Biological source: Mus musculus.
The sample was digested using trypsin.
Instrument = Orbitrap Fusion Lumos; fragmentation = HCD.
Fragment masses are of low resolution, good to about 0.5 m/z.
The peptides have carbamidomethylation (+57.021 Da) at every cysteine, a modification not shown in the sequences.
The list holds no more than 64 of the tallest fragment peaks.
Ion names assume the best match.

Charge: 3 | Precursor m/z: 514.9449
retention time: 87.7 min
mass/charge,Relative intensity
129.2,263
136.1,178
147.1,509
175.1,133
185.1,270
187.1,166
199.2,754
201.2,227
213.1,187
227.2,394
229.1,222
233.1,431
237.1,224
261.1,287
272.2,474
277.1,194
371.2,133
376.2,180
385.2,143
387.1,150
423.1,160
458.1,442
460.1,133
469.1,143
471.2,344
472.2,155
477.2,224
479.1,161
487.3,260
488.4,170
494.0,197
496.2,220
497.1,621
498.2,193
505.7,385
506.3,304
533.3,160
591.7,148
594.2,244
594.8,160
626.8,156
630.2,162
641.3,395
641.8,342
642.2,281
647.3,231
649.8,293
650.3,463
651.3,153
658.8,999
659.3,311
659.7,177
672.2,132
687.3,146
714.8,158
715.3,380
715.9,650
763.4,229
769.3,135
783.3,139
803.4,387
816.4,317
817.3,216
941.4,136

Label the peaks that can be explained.
y1+ +K 147.1
y5+ 533.3
y7+ +HV 769.3
y7++ 385.2
y9+ +AT 941.4
y9++ 471.2
y11++ +M[+15.9949]V 594.2
y12++ +E 658.8
y13++ +L 715.3
b2+ +LL 227.2
b9++ 505.7
y1-H2O+ 129.2
y3-H2O+ 371.2
a2+ 199.2

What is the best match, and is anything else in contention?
{"LLEM[+15.9949]VATHVGSLEK": 0.99}

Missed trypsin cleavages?
No site was missed.

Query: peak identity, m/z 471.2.
That peak, m/z 471.2, is y9++: the last 9 residues (ATHVGSLEK), charge 2+.